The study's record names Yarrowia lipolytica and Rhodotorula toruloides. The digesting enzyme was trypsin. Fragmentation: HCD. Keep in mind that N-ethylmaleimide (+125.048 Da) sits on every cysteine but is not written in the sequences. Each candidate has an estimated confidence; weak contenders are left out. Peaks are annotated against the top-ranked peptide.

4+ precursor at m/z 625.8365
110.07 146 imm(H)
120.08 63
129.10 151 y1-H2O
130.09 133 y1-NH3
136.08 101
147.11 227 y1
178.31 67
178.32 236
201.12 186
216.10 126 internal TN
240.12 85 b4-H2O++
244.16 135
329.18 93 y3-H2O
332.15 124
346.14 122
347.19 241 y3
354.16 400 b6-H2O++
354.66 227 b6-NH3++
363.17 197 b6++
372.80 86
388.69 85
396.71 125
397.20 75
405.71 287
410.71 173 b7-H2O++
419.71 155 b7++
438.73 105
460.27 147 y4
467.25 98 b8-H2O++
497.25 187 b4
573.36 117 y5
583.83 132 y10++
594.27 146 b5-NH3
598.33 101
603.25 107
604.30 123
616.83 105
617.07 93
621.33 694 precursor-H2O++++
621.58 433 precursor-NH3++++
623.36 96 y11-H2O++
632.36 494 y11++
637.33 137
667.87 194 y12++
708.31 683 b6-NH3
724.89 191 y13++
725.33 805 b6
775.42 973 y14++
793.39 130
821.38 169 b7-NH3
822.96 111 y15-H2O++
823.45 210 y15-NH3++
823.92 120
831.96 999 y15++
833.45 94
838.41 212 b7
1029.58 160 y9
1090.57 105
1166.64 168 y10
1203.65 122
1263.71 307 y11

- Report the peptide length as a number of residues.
  Peptide length = 22 residues.

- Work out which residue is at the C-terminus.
  Lysine (K)

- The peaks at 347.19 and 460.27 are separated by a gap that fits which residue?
  The gap equals 113.08 and corresponds to leucine or isoleucine (L/I), which has a residue mass of 113.08.

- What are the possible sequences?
  * QPRDNNIITNAPHTQQVLLAEK (confidence 0.99)

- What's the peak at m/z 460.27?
  The peak at m/z 460.27 is y4: the last 4 residues (LAEK), charge 1+.

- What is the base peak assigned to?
  Assignment for m/z 831.96: y15++, i.e. the last 15 residues (ITNAPHTQQVLLAEK), charge 2+.

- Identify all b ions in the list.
  b4, b6 and b7.

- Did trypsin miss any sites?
  1; cleavage was missed after R3.